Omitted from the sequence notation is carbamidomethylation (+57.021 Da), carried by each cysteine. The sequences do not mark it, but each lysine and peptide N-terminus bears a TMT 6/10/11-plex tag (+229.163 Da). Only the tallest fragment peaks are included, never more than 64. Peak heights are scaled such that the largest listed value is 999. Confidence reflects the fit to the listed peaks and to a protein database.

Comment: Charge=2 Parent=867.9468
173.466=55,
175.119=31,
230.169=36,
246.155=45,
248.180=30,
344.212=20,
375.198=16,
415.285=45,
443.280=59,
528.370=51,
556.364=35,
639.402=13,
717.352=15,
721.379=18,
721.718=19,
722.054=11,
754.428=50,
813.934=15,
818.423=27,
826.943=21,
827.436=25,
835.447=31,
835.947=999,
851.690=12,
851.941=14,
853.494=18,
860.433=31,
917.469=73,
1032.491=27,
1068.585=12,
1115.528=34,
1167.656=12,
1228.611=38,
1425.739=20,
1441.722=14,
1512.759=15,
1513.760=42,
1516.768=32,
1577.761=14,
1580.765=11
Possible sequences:
  GGVIM(ox)DVTNVEEAR (0.99)
Mods: oxidation on M5
Calculated monoisotopic mass: 1733.8821 Da
Matched intensity: 80%
Bond coverage: 9 of 13
Source protein: pyridoxal 5'-phosphate synthase (glutamine hydrolyzing) (CTHT_0037170, G0S7V9)
Residues: 29-42
Species: Chaetomium thermophilum
Residues the ladder does not order: G1-G2, V7-T8, N9-E11
Marked peaks:
835.947 → precursor-CH4SO++
917.469 → y8
443.280 → b3
528.370 → a4
754.428 → b6-CH4SO
246.155 → y2
415.285 → a3
1228.611 → y11-CH4SO
230.169 → cleaved tag
556.364 → b4
1115.528 → y10-CH4SO
175.119 → y1
818.423 → b6
1032.491 → y9
344.212 → b2
1425.739 → b12-CH4SO
853.494 → b7-CH4SO
375.198 → y3
717.352 → y6
639.402 → b5-CH4SO
1167.656 → b10-CH4SO
1068.585 → b9-CH4SO

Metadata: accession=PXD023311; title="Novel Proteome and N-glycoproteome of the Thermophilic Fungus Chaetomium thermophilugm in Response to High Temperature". Material from Thermochaetoides thermophila was analysed. The sample: strain: CGMCC 3.17990; material: mycelium; medium: CCM medium; time: 3 days growth; temperature: 30, 50 and 55 °C mixed in one TMT set; fraction: 5. The enzyme used for digestion was trypsin. Spectra were recorded on Q Exactive Plus using HCD fragmentation.